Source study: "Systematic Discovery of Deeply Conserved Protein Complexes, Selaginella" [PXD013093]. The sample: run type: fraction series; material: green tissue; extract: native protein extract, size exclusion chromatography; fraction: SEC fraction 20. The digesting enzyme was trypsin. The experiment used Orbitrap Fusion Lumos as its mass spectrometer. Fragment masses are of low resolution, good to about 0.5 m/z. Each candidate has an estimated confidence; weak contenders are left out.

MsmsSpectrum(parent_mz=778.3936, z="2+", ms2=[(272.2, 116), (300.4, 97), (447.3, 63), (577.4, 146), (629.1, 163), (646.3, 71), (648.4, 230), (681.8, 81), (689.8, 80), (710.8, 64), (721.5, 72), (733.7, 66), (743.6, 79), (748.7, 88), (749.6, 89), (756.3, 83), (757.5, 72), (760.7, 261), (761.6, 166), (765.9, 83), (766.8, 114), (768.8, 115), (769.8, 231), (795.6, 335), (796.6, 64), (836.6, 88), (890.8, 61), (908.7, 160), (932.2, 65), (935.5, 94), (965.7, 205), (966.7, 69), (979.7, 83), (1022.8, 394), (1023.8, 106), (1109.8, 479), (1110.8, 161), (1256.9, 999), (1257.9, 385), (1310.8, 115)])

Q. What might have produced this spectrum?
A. WLFSGGLFATDDVK
How sure: confident, 99%

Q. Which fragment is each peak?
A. 272.2 = a2, 300.4 = b2, 447.3 = b3, 577.4 = y5, 629.1 = y12++, 648.4 = y6 or b6, 733.7 = a7, 743.6 = b7-H2O, 769.8 = precursor-H2O++, 795.6 = y7, 796.6 = y7 M+1, 908.7 = y8 or b8, 965.7 = y9, 966.7 = y9 M+1, 979.7 = b9, 1022.8 = y10, 1023.8 = y10 M+1, 1109.8 = y11, 1110.8 = y11 M+1, 1256.9 = y12, 1257.9 = y12 M+1, 1310.8 = b12

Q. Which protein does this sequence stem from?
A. Lipoxygenase (SELMODRAFT_446635, D8ST62), residues 76 to 89 (not unique: other genes encoding it, 3).

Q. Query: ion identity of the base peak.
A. The ion observed at m/z 1256.9 is y12. It represents the last 12 residues (FSGGLFATDDVK), charge 1+.

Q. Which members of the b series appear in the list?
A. b2, b3, b9 and b12.

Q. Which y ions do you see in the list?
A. y5, y7, y9, y10, y11 and y12.